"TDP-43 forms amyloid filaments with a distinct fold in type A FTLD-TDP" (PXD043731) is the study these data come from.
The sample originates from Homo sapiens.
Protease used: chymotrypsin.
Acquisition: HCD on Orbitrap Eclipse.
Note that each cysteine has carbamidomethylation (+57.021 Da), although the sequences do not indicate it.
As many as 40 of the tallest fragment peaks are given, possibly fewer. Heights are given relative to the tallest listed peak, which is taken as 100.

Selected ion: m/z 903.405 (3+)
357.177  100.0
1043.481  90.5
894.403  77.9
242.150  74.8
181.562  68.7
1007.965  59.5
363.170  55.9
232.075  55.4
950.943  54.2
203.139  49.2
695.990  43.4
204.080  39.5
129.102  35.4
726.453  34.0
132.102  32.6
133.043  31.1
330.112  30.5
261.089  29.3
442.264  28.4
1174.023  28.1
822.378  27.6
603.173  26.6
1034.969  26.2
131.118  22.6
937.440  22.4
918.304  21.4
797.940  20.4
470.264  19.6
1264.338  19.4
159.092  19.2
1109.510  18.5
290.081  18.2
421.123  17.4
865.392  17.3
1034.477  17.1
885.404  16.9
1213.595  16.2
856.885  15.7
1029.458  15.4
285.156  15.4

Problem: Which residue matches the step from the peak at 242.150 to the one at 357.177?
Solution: The match is aspartate (D): gap 115.027, residue mass 115.027.

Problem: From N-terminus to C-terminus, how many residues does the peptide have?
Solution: Length: 23 residues.

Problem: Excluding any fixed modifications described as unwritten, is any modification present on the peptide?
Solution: No, nothing to report.

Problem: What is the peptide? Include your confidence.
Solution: LQDIKKPDCDDWESGLNAMECAL (99%)

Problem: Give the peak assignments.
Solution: 357.177 -> b3, 1043.481 -> b18^2, 894.403 -> b15^2, 242.150 -> b2, 1007.965 -> b17^2, 363.170 -> y3, 232.075 -> internal CA, 950.943 -> b16^2, 203.139 -> y2, 204.080 -> internal CA-CO, 726.453 -> b6, 132.102 -> y1, 133.043 -> imm C(cam), 261.089 -> internal ME, 442.264 -> a4, 822.378 -> b13^2, 603.173 -> internal PDCDD, 1034.969 -> b18-NH3^2, 470.264 -> b4, 159.092 -> imm W, 290.081 -> internal EC, 421.123 -> internal MEC, 1034.477 -> b18-H2O^2, 885.404 -> b15-H2O^2, 1213.595 -> b10, 856.885 -> b14-H2O^2, 285.156 -> internal GLN

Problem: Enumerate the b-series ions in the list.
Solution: b2, b3, b4, b6, b10, b13, b15, b16, b17 and b18.